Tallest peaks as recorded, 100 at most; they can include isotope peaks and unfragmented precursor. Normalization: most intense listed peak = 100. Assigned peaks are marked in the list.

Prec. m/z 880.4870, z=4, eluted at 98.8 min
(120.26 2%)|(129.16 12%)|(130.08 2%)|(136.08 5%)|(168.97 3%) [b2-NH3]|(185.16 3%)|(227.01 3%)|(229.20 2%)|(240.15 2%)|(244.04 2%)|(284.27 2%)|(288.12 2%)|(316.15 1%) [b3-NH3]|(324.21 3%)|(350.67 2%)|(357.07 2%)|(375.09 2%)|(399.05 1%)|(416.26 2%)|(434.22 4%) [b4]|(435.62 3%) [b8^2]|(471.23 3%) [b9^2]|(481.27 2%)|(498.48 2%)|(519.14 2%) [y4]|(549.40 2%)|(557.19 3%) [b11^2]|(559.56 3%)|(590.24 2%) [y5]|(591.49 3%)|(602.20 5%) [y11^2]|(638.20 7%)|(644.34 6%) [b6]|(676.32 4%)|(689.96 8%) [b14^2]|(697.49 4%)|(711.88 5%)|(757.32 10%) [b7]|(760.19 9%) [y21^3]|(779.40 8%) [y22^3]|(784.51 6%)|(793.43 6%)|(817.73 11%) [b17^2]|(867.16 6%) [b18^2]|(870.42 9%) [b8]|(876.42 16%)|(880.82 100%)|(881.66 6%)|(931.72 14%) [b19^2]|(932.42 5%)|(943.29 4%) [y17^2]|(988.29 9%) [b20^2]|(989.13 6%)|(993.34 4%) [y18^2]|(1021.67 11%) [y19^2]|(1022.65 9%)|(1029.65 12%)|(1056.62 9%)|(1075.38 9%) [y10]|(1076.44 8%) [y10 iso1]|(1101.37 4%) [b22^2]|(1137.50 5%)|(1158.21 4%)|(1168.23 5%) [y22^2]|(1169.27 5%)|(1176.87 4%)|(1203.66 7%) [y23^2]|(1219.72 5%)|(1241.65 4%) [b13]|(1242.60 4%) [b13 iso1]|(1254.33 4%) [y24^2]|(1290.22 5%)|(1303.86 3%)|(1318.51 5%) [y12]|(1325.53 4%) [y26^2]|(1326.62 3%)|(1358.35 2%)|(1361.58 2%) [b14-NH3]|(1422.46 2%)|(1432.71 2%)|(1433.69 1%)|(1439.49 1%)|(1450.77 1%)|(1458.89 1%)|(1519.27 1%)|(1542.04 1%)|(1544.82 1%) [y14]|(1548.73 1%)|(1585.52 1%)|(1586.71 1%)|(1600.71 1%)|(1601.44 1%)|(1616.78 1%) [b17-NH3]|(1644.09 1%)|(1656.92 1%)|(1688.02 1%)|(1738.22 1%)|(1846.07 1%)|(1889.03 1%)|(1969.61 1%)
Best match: KGFTPLILAATAGHVGVVEILLDKGADIEAQSER - high, 99%
Mods: none; Error: +1.3 ppm; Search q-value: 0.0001; Residues the ladder does not order: K1-T4, P5-L6, G25-E29, Q31-R34

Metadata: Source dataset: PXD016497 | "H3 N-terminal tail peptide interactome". Source organism: Xenopus laevis. Recorded for this sample: material: egg extract; extract: biotinylated H3.3 N-terminal tail peptide pull-down, streptavidin beads. Protease: trypsin. These are HCD spectra acquired on Orbitrap Fusion. Fragments were measured at unit resolution, so match them within 0.5 m/z.